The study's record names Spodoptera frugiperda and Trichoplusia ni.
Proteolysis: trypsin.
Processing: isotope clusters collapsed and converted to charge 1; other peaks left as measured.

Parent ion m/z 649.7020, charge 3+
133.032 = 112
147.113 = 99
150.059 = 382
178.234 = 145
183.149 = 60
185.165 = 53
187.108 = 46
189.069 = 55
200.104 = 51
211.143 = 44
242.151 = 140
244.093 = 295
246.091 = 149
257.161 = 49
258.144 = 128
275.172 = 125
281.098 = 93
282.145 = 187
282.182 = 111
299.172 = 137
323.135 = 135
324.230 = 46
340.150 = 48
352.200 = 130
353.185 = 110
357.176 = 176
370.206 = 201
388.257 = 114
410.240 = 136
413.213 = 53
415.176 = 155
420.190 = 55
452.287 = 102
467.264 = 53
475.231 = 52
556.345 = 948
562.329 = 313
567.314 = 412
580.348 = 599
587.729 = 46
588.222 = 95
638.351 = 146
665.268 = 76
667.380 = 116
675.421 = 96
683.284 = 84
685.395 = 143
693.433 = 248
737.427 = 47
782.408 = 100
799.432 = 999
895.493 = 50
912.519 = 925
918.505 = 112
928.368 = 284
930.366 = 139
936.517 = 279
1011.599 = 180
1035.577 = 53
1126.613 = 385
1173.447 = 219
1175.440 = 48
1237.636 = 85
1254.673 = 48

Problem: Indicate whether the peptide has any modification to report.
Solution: No, nothing to report.

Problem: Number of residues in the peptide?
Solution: Peptide length = 18 residues.

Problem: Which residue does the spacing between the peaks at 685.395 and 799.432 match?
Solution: Here the gap is 114.037, a match for asparagine (N) with its residue mass of 114.043.

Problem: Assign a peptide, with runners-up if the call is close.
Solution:
* QAVAPLLQDVINEPALQK | 99%

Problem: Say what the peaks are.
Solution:
y1: 147.113
y2: 275.172
y3: 388.257
y5: 556.345
y6: 685.395
y7: 799.432
y8: 912.519
y10: 1126.613
y11: 1254.673
b2: 200.104
b3: 299.172
b4: 370.206
b5: 467.264
b6: 580.348
b7: 693.433
b9: 936.517
b10: 1035.577
y2-H2O: 257.161
y2-NH3: 258.144
y6-H2O: 667.380
y7-NH3: 782.408
y8-NH3: 895.493
y11-NH3: 1237.636
b3-NH3: 282.145
b4-H2O: 352.200
b4-NH3: 353.185
b7-H2O: 675.421
b9-H2O: 918.505
int. PL-CO: 183.149
int. PL: 211.143
int. LQ: 242.151
int. QD: 244.093
int. APL: 282.182
int. PLL: 324.230
int. LQD: 357.176
int. PALQ: 410.240
int. PLLQ: 452.287
int. PLLQD: 567.314